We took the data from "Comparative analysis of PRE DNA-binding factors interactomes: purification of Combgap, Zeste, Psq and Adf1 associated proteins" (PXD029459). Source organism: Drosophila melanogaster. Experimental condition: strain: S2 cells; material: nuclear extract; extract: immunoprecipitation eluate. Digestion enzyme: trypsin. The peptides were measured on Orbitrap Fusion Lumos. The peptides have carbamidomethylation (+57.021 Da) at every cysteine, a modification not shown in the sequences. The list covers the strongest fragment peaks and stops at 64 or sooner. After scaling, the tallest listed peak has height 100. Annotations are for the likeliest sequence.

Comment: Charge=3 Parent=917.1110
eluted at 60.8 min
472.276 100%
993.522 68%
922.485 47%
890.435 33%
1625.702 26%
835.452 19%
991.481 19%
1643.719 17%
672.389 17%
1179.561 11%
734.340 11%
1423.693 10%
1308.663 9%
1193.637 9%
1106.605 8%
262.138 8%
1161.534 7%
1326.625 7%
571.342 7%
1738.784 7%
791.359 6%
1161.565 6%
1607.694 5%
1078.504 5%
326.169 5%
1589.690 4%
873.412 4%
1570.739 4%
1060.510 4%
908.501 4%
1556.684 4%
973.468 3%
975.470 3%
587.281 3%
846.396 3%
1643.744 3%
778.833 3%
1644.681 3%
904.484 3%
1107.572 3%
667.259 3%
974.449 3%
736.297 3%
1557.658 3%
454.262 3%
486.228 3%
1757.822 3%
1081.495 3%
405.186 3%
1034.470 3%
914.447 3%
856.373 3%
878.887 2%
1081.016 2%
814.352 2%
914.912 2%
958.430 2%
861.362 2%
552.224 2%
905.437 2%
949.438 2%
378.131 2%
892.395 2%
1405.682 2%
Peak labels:
mz,ion
262.138,y2 +DK
472.276,y4 +PL
571.342,y5 +V
672.389,y6 +T
835.452,y7 +Y
922.485,y8 +S
993.522,y9 +A
1106.605,y10 +L
1193.637,y11 +S
1308.663,y12 +D
1423.693,y13 +D
486.228,b4
587.281,b5 +T
734.340,b6 +F
791.359,b7 +G
890.435,b8 +V
991.481,b9 +T
1078.504,b10 +S
1179.561,b11 +T
1326.625,b12 +F
1556.684,b14 +DD
1643.719,b15 +S
454.262,y4-18
1405.682,y13-18
873.412,b8-17
973.468,b9-18
974.449,b9-17
1060.510,b10-18
1625.702,b15-18
1738.784,b16-18
326.169,int(PLD)
378.131,int(FDD)
Match: KNENTFGVTSTFDDSLASYTVPLDK (0.99)
PTMs: none; Monoisotopic mass: 2748.3130 Da; Precursor error: -0.7 ppm; Backbone bonds with an ion: 19 of 24; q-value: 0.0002; Protein: Ataxin-2 homolog (Atx2, Q8SWR8); Location: 194-218; Organism: Drosophila melanogaster; Precursor neutral mass: 2748.311 Da; Stretches of unproven order: K1-N4, P22-L23, D24-K25